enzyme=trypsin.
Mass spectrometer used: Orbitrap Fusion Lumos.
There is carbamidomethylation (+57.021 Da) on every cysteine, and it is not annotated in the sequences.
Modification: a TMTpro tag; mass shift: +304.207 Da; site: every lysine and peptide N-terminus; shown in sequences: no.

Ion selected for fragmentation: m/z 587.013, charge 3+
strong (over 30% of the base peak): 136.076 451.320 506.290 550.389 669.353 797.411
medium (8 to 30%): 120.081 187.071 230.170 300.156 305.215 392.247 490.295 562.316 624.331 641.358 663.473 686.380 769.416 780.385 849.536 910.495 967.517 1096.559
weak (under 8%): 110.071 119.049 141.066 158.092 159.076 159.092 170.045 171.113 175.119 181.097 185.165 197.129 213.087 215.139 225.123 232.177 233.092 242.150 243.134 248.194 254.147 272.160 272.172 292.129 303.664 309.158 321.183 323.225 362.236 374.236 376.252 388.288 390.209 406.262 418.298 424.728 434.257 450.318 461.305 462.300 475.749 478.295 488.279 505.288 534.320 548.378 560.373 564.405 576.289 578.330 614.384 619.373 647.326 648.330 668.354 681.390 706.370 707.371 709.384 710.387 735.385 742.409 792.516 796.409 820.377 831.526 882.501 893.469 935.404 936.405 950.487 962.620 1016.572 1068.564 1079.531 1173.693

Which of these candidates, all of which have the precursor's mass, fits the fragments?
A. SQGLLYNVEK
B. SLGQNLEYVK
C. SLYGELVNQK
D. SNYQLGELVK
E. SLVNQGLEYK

Answer: D

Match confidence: 99%
Assigned peaks: y1 (451.32); y2 (550.39); y3 (663.47); y4 (792.52); y5 (849.54); y6 (962.62); b1 (392.25); b2 (506.29); b3 (669.35); b4 (797.41); b5 (910.50); b6 (967.52); b7 (1096.56); y5-H2O (831.53); b2-H2O (488.28); b4-NH3 (780.39); b5-NH3 (893.47); b6-NH3 (950.49); b7-NH3 (1079.53); a2 (478.30); a3 (641.36); a4 (769.42); a5 (882.50); a7 (1068.56); int. GE-CO (159.08); int. LG (171.11); int. GE (187.07); int. EL-CO (215.14); int. EL-H2O (225.12); int. QL (242.15); int. EL (243.13); int. YQ (292.13); int. LGE (300.16); immonium Y (136.08); cleaved tag (305.22)
Another precursor seems to contribute: EQFLDGDAWTNR (3+, m/z 585.96): y1 (175.12); y3 (390.21); b2 (562.32); y4 (576.29); y5 (647.33); b3 (709.38)